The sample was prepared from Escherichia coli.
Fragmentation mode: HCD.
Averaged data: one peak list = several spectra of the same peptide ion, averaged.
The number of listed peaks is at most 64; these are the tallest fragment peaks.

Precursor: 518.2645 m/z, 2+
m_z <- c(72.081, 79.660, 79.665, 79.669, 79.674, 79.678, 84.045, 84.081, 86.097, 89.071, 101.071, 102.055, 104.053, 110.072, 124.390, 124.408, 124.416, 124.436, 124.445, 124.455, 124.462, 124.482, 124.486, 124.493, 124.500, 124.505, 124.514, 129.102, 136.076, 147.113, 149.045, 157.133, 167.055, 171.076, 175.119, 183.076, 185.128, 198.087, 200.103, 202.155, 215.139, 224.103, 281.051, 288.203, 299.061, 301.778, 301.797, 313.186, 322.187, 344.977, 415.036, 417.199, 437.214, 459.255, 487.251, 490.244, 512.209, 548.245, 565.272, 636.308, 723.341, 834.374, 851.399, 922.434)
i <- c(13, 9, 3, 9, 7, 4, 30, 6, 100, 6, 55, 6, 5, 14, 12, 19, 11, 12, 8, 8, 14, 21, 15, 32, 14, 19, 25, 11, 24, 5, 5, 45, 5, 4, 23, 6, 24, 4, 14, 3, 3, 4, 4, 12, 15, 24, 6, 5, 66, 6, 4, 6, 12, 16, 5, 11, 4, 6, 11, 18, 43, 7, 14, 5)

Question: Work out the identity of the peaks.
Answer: imm Q-17 at 84.045, imm L/I at 86.097, imm Q at 101.071, a_2 at 157.133, y_1 at 175.119, b_2 at 185.128, internal-AQ at 200.103, b_3 at 313.186, y_2 at 322.187, y_7-18^2+ at 417.199, y_3 at 437.214, y_4-17 at 548.245, y_4 at 565.272, y_5 at 636.308, y_6 at 723.341, y_7-17 at 834.374, y_7 at 851.399, y_8 at 922.434

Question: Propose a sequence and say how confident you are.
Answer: LAQSAQDFR (high)

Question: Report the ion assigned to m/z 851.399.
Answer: m/z 851.399 corresponds to y_7, i.e. the last 7 residues (QSAQDFR), charge 1+.